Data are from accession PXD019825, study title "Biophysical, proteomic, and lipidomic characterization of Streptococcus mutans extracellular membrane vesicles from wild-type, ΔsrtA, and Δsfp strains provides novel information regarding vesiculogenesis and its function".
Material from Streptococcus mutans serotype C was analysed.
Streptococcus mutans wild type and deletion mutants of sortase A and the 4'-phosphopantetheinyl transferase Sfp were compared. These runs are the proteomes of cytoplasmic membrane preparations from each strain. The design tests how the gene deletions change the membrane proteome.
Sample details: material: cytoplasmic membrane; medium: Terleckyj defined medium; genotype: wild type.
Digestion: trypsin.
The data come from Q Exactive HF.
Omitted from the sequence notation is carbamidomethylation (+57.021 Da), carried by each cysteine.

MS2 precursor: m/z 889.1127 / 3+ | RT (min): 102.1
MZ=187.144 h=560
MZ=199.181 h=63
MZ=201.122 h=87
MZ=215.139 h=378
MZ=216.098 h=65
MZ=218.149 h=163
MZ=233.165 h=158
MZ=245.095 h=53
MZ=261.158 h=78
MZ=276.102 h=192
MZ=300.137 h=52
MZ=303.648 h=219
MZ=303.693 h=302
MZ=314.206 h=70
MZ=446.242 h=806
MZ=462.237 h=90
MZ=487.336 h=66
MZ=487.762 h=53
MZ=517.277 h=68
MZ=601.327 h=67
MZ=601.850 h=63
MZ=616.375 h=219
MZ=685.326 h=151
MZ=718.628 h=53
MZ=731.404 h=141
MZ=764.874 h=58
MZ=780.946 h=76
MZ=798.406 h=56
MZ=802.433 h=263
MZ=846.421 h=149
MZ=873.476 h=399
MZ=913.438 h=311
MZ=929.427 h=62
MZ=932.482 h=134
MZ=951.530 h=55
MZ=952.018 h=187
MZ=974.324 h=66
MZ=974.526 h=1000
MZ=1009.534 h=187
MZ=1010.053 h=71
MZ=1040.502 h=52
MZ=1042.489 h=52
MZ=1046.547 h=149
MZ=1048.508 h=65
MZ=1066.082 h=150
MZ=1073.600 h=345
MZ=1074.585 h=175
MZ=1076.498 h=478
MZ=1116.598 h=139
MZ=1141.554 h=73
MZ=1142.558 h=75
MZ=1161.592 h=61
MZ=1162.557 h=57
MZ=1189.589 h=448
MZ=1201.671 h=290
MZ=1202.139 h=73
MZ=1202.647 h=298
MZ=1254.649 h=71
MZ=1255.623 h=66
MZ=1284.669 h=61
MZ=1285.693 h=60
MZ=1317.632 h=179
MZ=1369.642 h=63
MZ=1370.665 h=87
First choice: FLASHELDYIQM[Oxidation]QVTAADEALRK
Assignment confidence: very strong
Modified residues: oxidation on M12
Theoretical neutral mass: 2664.3218 Da
Intensity explained: 48%
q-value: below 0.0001
Protein match: Glucose-6-phosphate isomerase (pgi, Q9X670)
Residues: 15-37
Species: Streptococcus mutans
Peak labels:
MZ=187.144 h=560 assignment=?
MZ=199.181 h=63 assignment=?
MZ=201.122 h=87 assignment=VT internal
MZ=215.139 h=378 assignment=?
MZ=216.098 h=65 assignment=?
MZ=218.149 h=163 assignment=?
MZ=233.165 h=158 assignment=a2
MZ=245.095 h=53 assignment=?
MZ=261.158 h=78 assignment=b2
MZ=276.102 h=192 assignment=QM[Oxidation] internal
MZ=300.137 h=52 assignment=?
MZ=303.648 h=219 assignment=?
MZ=303.693 h=302 assignment=?
MZ=314.206 h=70 assignment=?
MZ=446.242 h=806 assignment=?
MZ=462.237 h=90 assignment=?
MZ=487.336 h=66 assignment=y4
MZ=487.762 h=53 assignment=y9²⁺
MZ=517.277 h=68 assignment=?
MZ=601.327 h=67 assignment=y11²⁺
MZ=601.850 h=63 assignment=?
MZ=616.375 h=219 assignment=y5
MZ=685.326 h=151 assignment=b6
MZ=718.628 h=53 assignment=?
MZ=731.404 h=141 assignment=y6
MZ=764.874 h=58 assignment=?
MZ=780.946 h=76 assignment=?
MZ=798.406 h=56 assignment=b7
MZ=802.433 h=263 assignment=y7
MZ=846.421 h=149 assignment=b14²⁺
MZ=873.476 h=399 assignment=y8
MZ=913.438 h=311 assignment=b8
MZ=929.427 h=62 assignment=?
MZ=932.482 h=134 assignment=?
MZ=951.530 h=55 assignment=?
MZ=952.018 h=187 assignment=?
MZ=974.324 h=66 assignment=?
MZ=974.526 h=1000 assignment=y9
MZ=1009.534 h=187 assignment=?
MZ=1010.053 h=71 assignment=?
MZ=1040.502 h=52 assignment=?
MZ=1042.489 h=52 assignment=?
MZ=1046.547 h=149 assignment=?
MZ=1048.508 h=65 assignment=a9
MZ=1066.082 h=150 assignment=?
MZ=1073.600 h=345 assignment=y10
MZ=1074.585 h=175 assignment=?
MZ=1076.498 h=478 assignment=b9
MZ=1116.598 h=139 assignment=?
MZ=1141.554 h=73 assignment=?
MZ=1142.558 h=75 assignment=?
MZ=1161.592 h=61 assignment=a10
MZ=1162.557 h=57 assignment=?
MZ=1189.589 h=448 assignment=b10
MZ=1201.671 h=290 assignment=y11
MZ=1202.139 h=73 assignment=?
MZ=1202.647 h=298 assignment=?
MZ=1254.649 h=71 assignment=?
MZ=1255.623 h=66 assignment=?
MZ=1284.669 h=61 assignment=?
MZ=1285.693 h=60 assignment=?
MZ=1317.632 h=179 assignment=b11
MZ=1369.642 h=63 assignment=?
MZ=1370.665 h=87 assignment=?